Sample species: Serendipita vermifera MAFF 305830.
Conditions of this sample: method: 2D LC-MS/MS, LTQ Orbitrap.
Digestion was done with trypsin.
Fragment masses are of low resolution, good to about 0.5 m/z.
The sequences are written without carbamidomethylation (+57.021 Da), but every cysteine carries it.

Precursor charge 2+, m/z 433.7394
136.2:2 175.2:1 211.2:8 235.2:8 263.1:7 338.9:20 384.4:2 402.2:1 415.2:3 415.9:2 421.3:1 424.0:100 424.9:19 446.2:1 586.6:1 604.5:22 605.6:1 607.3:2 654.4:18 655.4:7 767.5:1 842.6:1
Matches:
1. VYGTTGLR	confident
PTMs: none; Chemical formula: C38H63N11O12; Bond coverage: 3 of 7; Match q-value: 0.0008; Protein's organism: Serendipita vermifera; Residues the ladder does not order: V1-Y2, G3-T4, T5-L7
Fragment matches:
y1 175.2
a2 235.2
b2 263.1
b4 421.3
y6 604.5
y6 M+1 605.6